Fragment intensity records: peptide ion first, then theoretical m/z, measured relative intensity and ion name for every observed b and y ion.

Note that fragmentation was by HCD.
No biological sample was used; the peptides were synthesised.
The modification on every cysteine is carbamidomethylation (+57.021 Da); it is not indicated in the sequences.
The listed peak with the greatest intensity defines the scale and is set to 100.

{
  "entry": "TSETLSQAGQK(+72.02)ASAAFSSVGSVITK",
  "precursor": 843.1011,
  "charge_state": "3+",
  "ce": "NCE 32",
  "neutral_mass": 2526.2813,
  "productMz": [147.113, 189.087, 248.160, 318.130, 361.245, 395.737, 419.177, 460.313, 532.261, 547.345, 602.296, 604.366, 619.293, 637.815, 681.331, 703.435, 716.849, 747.352, 752.368, 790.467, 818.389, 855.457, 875.411, 877.499, 955.005, 990.979, 1003.469, 1024.567, 1095.604, 1105.587, 1166.642, 1203.585, 1253.674, 1274.622, 1324.711, 1524.827],
  "ab": [27, 16, 38, 17, 60, 3, 45, 30, 24, 16, 48, 78, 10, 28, 6, 33, 2, 14, 3, 77, 24, 1, 14, 100, 2, 4, 26, 82, 42, 1, 30, 14, 31, 2, 15, 3],
  "label": ["y1", "b2", "y2", "b3", "y3", "y8 2+", "b4", "y4", "b5", "y5", "b11 2+", "y6", "b6", "b12 2+", "b13 2+", "y7", "b14 2+", "b7", "b15 2+", "y8", "b8", "y17 2+", "b9", "y9", "y19 2+", "b20 2+", "b10", "y10", "y11", "y22 2+", "y12", "b11", "y13", "b12", "y14", "y15"]
}

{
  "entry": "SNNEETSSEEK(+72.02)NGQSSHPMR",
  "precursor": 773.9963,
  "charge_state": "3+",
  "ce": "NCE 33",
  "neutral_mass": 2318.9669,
  "productMz": [175.119, 202.082, 306.159, 316.125, 403.212, 445.168, 507.233, 540.271, 607.291, 627.303, 671.812, 714.335, 736.333, 779.849, 823.365, 842.394, 873.889, 899.415, 938.411, 1002.932, 1013.458, 1059.953, 1213.574, 1342.617, 1471.659],
  "ab": [20, 49, 3, 10, 100, 8, 5, 25, 11, 16, 13, 32, 10, 20, 26, 10, 35, 33, 17, 9, 41, 15, 16, 15, 6],
  "label": ["y1", "b2", "y2", "b3", "y3", "b4", "y9 2+", "y4", "y10 2+", "y5", "y11 2+", "y6", "y12 2+", "y13 2+", "y14 2+", "y7", "y15 2+", "y8", "y16 2+", "y17 2+", "y9", "y18 2+", "y10", "y11", "y12"]
}

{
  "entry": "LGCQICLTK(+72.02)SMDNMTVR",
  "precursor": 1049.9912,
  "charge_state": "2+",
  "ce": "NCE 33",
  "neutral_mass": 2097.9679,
  "productMz": [171.113, 175.119, 274.187, 331.143, 375.235, 459.202, 506.276, 620.318, 735.345, 866.386, 953.418, 1153.534, 1254.582, 1367.666],
  "ab": [8, 42, 7, 9, 10, 9, 7, 61, 15, 19, 72, 58, 100, 56],
  "label": ["b2", "y1", "y2", "b3", "y3", "b4", "y4", "y5", "y6", "y7", "y8", "y9", "y10", "y11"]
}

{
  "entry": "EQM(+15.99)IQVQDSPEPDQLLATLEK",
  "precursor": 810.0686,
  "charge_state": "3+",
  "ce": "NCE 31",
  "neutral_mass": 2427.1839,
  "productMz": [147.113, 195.123, 258.108, 276.155, 389.239, 405.144, 490.287, 518.228, 561.324, 564.319, 646.286, 674.408, 677.367, 745.355, 778.396, 873.413, 915.551, 988.440, 1030.578, 1127.631, 1256.673, 1353.726, 1555.785],
  "ab": [100, 3, 21, 15, 7, 10, 17, 20, 27, 68, 24, 14, 11, 12, 15, 8, 29, 6, 13, 47, 5, 23, 8],
  "label": ["y1", "y3 2+", "b2", "y2", "y3", "b3", "y4", "b4", "y5", "y10 2+", "b5", "y6", "y12 2+", "b6", "y14 2+", "b7", "y8", "b8", "y9", "y10", "y11", "y12", "y14"]
}

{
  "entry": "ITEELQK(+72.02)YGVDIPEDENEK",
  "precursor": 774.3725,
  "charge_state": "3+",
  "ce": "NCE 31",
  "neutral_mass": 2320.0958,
  "productMz": [147.113, 215.139, 390.198, 430.685, 457.745, 473.224, 519.241, 594.275, 617.322, 634.268, 714.367, 731.377, 763.310, 844.425, 860.363, 914.483, 973.447, 1077.546, 1088.474, 1187.543, 1233.636, 1244.564],
  "ab": [24, 26, 15, 78, 7, 38, 4, 2, 20, 25, 27, 7, 6, 5, 100, 9, 6, 18, 21, 1, 3, 13],
  "label": ["y1", "b2", "y3", "y7 2+", "b7 2+", "b4", "y4", "y10 2+", "b10 2+", "y5", "b6", "b12 2+", "y6", "b14 2+", "y7", "b7", "y8", "b8", "y9", "y10", "b10", "y11"]
}

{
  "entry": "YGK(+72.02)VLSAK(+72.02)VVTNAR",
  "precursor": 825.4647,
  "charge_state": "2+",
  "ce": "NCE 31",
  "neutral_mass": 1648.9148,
  "productMz": [175.119, 221.092, 246.156, 360.199, 421.208, 430.253, 461.247, 520.277, 560.315, 633.361, 659.383, 720.393, 738.409, 791.430, 859.500, 930.537, 991.546, 1017.569, 1090.614, 1130.653, 1189.683, 1229.721, 1429.837, 1475.810, 1486.859],
  "ab": [10, 4, 2, 5, 100, 1, 15, 21, 16, 7, 10, 1, 1, 2, 19, 21, 1, 63, 1, 58, 1, 26, 1, 1, 1],
  "label": ["y1", "b2", "y2", "y3", "b3", "y7 2+", "y4", "b4", "y5", "b5", "y6", "b6", "b13 2+", "b7", "y7", "y8", "b8", "y9", "b9", "y10", "b10", "y11", "y12", "b13", "y13"]
}

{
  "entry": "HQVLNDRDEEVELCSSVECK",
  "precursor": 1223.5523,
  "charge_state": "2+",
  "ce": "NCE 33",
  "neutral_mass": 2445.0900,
  "productMz": [266.125, 307.143, 535.254, 707.347, 732.839, 1236.560, 1464.671],
  "ab": [47, 100, 42, 50, 37, 35, 35],
  "label": ["b2", "y2", "y4", "b6", "b12 2+", "b10", "b12"]
}

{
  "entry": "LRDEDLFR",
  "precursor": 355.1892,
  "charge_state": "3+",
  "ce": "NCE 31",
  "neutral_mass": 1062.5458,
  "productMz": [135.600, 161.597, 175.119, 193.113, 218.139, 257.635, 270.192, 315.148, 322.187, 371.690, 385.219, 435.271, 475.738, 514.262, 550.298, 629.289, 679.341, 742.373, 794.368],
  "ab": [1, 2, 32, 1, 3, 7, 7, 6, 100, 1, 11, 30, 10, 17, 12, 70, 1, 2, 1],
  "label": ["b2 2+", "y2 2+", "y1", "b3 2+", "y3 2+", "b4 2+", "b2", "b5 2+", "y2", "b6 2+", "b3", "y3", "y7 2+", "b4", "y4", "b5", "y5", "b6", "y6"]
}

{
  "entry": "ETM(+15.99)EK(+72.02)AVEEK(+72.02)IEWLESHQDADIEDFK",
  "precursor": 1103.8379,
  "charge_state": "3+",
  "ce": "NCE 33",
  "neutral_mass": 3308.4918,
  "productMz": [147.113, 231.098, 294.181, 378.133, 409.208, 507.176, 538.251, 609.275, 651.335, 652.791, 707.292, 717.313, 766.362, 773.855, 778.329, 837.399, 866.894, 877.397, 931.416, 952.426, 987.958, 1006.440, 1080.484, 1088.016, 1152.537, 1217.058, 1217.543, 1266.592, 1302.111, 1304.575, 1402.169, 1433.618, 1546.702, 1732.781, 1861.824, 1974.908],
  "ab": [24, 3, 100, 23, 35, 7, 33, 6, 43, 4, 14, 4, 18, 11, 15, 27, 20, 8, 18, 34, 17, 3, 26, 13, 17, 28, 66, 27, 31, 54, 6, 48, 38, 25, 21, 6],
  "label": ["y1", "b2", "y2", "b3", "y3", "b4", "y4", "y10 2+", "y5", "y11 2+", "b5", "y12 2+", "y6", "y13 2+", "b6", "y7", "y14 2+", "b7", "y15 2+", "y8", "y16 2+", "b8", "y9", "y17 2+", "y18 2+", "y19 2+", "y10", "y20 2+", "y21 2+", "y11", "y22 2+", "y12", "y13", "y14", "y15", "y16"]
}